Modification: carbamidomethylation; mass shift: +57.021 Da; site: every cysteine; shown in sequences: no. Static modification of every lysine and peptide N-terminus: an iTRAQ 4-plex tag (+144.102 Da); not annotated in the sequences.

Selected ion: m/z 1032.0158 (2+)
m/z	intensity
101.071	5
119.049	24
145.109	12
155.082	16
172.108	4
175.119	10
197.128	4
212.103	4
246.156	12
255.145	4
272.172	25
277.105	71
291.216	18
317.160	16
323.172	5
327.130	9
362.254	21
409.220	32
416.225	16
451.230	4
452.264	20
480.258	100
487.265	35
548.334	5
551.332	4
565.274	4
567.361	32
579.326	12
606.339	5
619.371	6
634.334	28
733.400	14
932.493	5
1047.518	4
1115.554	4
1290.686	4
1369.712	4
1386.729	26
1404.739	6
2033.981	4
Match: TYAVPPQQNWS[+79.9663]PVVPR
Assignment confidence: 90%
Mods: phosphorylation on S11 | Calculated monoisotopic mass: 2062.0159 Da | Matched intensity: 49% | Bonds covered: 7 of 15 | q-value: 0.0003 | Precursor neutral mass: 2062.017 Da
Peak labels:
101.071	5	immonium Q
119.049	24	none
145.109	12	cleaved tag
155.082	16	none
172.108	4	none
175.119	10	y1+
197.128	4	int. VP
212.103	4	none
246.156	12	b1+
255.145	4	y2-NH3+
272.172	25	y2+
277.105	71	none
291.216	18	none
317.160	16	none
323.172	5	int. PPQ
327.130	9	none
362.254	21	none
409.220	32	b2+
416.225	16	none
451.230	4	int. PPQQ
452.264	20	a3+
480.258	100	b3+
487.265	35	none
548.334	5	none
551.332	4	a4+
565.274	4	int. PPQQN
567.361	32	y5+
579.326	12	b4+
606.339	5	none
619.371	6	none
634.334	28	none
733.400	14	none
932.493	5	none
1047.518	4	none
1115.554	4	none
1290.686	4	none
1369.712	4	none
1386.729	26	y12-H3PO4+
1404.739	6	none
2033.981	4	none

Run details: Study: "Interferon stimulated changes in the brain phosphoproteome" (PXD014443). The sample under study is from Mus musculus. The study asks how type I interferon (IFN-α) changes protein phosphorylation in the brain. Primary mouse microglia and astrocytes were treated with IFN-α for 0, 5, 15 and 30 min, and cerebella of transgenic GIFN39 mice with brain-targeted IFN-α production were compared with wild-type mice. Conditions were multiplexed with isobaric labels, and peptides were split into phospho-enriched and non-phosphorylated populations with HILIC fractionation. Experimental condition: material: primary astrocytes; extract: singly phosphorylated peptides; fraction: 2. Cleavage enzyme: trypsin. MS instrument: Q Exactive.